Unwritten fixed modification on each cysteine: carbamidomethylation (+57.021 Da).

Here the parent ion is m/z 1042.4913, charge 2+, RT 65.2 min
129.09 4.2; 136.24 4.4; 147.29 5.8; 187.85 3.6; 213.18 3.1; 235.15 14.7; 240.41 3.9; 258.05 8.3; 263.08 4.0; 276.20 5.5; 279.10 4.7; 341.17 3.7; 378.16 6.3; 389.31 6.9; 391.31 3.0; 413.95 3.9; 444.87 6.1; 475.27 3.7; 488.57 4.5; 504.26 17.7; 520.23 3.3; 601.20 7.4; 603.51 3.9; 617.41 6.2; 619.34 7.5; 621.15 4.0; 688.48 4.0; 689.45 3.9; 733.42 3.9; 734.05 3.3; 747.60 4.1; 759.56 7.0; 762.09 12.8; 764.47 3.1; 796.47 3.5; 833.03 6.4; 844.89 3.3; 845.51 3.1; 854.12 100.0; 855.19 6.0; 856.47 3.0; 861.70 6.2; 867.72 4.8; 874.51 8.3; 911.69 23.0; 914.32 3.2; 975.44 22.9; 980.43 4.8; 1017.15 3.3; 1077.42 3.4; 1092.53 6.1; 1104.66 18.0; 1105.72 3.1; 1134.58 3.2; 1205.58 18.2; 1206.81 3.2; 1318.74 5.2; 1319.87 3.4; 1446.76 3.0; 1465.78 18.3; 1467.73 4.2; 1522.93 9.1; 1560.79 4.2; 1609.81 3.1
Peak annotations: y1 at 147.29 | y2 at 276.20 | y3 at 389.31 | y4 at 504.26 | y5 at 617.41 | y7 at 759.56 | y8 at 874.51 | y9 at 975.44 | y10 at 1104.66 | y11 at 1205.58 | y11++ at 603.51 | y13 at 1465.78 | y13++ at 733.42 | y14 at 1522.93 | y14++ at 762.09 | y15 at 1609.81 | y16++ at 854.12 | y17++ at 911.69 | b2 at 263.08 | b3 at 378.16 | b4 at 475.27 | b6 at 619.34 | b9 at 980.43 | b14 at 1467.73 | y1-H2O at 129.09 | y2-H2O at 258.05 | y8-H2O at 856.47 | b6-H2O at 601.20 | a2 at 235.15 | imm(Y) at 136.24 | y10 13C at 1105.72
Shortlist:
  VYDPSGPYTETDAAIDLEK	99%
Modified residues: none | Matched intensity: 73% | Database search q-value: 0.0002 | Protein: Phosphomethylpyrimidine synthase (thiC, A0AAX3WLL3) | Measured neutral mass: 2082.968 Da

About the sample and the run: Species: Methylorubrum extorquens PA1. Sample conditions: strain: PA1; material: bacterial cells. Digested with trypsin. Mass spectrometer: Orbitrap Fusion. Fragmentation method: HCD. Fragment tolerance: 0.5 m/z.